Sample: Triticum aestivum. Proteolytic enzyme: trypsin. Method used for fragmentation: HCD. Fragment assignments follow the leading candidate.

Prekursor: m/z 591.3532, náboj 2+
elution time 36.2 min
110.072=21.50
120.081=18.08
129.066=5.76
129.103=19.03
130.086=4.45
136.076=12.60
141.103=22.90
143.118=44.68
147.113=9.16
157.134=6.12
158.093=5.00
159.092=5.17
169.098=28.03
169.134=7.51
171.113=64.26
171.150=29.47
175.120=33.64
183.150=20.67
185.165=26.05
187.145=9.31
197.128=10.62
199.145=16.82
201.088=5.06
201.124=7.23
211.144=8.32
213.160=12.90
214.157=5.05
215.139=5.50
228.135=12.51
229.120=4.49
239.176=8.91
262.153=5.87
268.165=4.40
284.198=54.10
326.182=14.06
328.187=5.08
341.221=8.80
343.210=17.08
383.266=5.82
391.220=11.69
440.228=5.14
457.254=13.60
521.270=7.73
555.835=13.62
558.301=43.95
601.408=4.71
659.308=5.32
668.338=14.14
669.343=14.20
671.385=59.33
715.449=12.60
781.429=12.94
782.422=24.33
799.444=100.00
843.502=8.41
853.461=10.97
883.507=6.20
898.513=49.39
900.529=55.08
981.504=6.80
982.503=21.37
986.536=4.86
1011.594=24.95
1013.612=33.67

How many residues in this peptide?
Length: 11 residues.

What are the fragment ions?
y7: 799.444
b2: 171.113
y6: 671.385
b3: 284.198
y8: 898.513
a2: 143.118
y5: 558.301
y1: 175.120
internal PA: 169.098
internal VL-CO: 185.165
y9: 1011.594
y7-NH3: 782.422
internal PA-CO: 141.103
y3: 343.210
y3-NH3: 326.182
y10++: 555.835
y4: 457.254
y7-H2O: 781.429
internal VL: 213.160
internal VQ: 228.135
y7-H2O++: 391.220
internal IT-H2O: 197.128
internal IT-CO: 187.145
internal LVQ: 341.221
b4: 383.266
internal IT: 215.139
y4-NH3: 440.228
y1-NH3: 158.093

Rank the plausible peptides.
AVLVQITNPAR
Assignment confidence: near certain

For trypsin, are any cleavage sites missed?
There are none.

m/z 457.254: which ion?
m/z 457.254 corresponds to y4, i.e. the last 4 residues (NPAR), charge 1+.